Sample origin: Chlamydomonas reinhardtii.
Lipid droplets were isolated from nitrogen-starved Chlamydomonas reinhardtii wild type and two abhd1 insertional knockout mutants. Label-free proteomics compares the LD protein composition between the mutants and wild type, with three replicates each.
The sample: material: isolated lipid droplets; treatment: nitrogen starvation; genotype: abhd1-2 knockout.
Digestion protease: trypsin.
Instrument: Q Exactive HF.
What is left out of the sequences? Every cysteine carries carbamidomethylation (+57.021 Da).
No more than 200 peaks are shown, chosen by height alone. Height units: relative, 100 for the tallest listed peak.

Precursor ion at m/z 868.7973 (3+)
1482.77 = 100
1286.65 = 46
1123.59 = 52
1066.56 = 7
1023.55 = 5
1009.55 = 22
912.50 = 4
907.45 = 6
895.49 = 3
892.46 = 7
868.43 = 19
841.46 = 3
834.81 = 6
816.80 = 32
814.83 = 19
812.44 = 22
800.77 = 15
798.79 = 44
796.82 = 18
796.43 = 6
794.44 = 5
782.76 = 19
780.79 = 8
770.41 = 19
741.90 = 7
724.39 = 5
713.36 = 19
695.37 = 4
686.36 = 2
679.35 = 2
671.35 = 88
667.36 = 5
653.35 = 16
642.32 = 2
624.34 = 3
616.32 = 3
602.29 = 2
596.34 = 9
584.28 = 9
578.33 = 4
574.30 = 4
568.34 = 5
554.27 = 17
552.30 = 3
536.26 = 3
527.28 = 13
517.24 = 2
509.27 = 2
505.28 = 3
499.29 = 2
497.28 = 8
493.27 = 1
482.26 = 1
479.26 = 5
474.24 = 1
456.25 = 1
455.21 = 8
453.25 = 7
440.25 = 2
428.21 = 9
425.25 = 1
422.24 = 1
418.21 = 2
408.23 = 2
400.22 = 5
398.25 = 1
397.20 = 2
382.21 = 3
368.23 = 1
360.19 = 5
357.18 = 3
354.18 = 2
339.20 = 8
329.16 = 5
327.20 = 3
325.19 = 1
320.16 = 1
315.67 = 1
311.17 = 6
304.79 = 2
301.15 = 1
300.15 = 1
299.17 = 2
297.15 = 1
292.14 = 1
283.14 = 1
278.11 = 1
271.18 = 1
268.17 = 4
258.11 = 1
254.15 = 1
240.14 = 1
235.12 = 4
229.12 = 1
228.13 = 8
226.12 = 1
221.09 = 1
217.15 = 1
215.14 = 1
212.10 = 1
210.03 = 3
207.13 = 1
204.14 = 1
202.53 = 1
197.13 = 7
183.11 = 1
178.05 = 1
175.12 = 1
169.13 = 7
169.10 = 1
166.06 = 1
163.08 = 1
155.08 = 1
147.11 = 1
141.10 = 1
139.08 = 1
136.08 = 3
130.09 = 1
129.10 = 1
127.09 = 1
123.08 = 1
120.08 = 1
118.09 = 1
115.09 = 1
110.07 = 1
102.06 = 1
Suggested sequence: GAVVEAPVAATGVPVYGGPAAVPHGYVV
Certainty: 98%
Lower-ranked matches: nothing close
Formula: C121H186N30O34 | Monoisotopic mass: 2603.3748 Da | Error: -1.8 ppm | Share of listed intensity explained: 55% | Bond coverage: 18 of 27 | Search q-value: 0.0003 | Source protein: SAM domain-containing protein (CHLRE_10g419950v5, A0A2K3D937) | Protein positions: 549-576 | Precursor neutral mass: 2603.370 Da
Peak identities: imm E (102.06), imm H (110.07), y1 (118.09), internal GP-CO (127.09), imm Y (136.08), internal AP-CO (141.10), internal GP (155.08), internal AP (169.10), internal PV-CO (169.13), internal PV (197.13), internal PH-CO (207.13), internal GGP (212.10), y2 (217.15), internal YG (221.09), internal GPA (226.12), b3 (228.13), internal VE (229.12), internal PH (235.12), internal PAA (240.14), internal GVP (254.15), internal APV (268.17), internal YGG (278.11), internal GGPA (283.14), internal PHG (292.14), internal GPAA (297.15), internal VEA (300.15), internal AATG (301.15), internal VYG (320.16), b4 (327.20), internal APVA (339.20), internal PVY (360.19), internal PHGY (455.21), a6 (499.29), y10 2+ (505.28), b6-H2O (509.27), b6 (527.28), internal PHGYV (554.27), y5 (574.30), a7 (596.34), b7 (624.34), y6 (671.35), y15 2+ (741.90), y7 (770.41), b9 (794.44), y8 (841.46), y9 (912.50), y10 (1009.55), b12 (1023.55), y11 (1066.56), y12 (1123.59), y13 (1286.65), y15 (1482.77)